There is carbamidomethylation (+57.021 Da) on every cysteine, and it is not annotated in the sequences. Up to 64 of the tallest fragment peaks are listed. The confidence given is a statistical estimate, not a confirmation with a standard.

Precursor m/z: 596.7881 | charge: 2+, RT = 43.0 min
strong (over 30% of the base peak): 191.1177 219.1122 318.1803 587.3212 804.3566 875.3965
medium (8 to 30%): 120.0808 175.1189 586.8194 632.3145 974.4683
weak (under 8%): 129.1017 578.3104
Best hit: AFVAGDSNQQR (prob. 0.99)
Modifications: none
Molecular formula: C49H77N17O18
Monoisotopic mass: 1191.5632 Da
Precursor mass error: -1.3 ppm
Matched intensity: 80%
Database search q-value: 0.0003
From protein: Ribosomal RNA small subunit methyltransferase I (rsmI, Q88N86)
Species: Pseudomonas putida
Neutral mass: 1191.562 Da
Stretches of unproven order: A1-F2, G5-D6, S7-Q10
Assigned peaks:
mz,ion
175.1189,y1+
632.3145,y5+
804.3566,y7+
875.3965,y8+
974.4683,y9+
219.1122,b2+
318.1803,b3+
191.1177,a2+
120.0808,immonium F

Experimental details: The sample was sourced from Pseudomonas putida KT2440. Sample details: strain: PaW85 (KT2440 isogenic); material: whole cells; genotype: truA deletion; medium: M9 glucose + casamino acids; time: mid-log phase. The proteins underwent trypsin digestion. MS instrument: LTQ Orbitrap XL.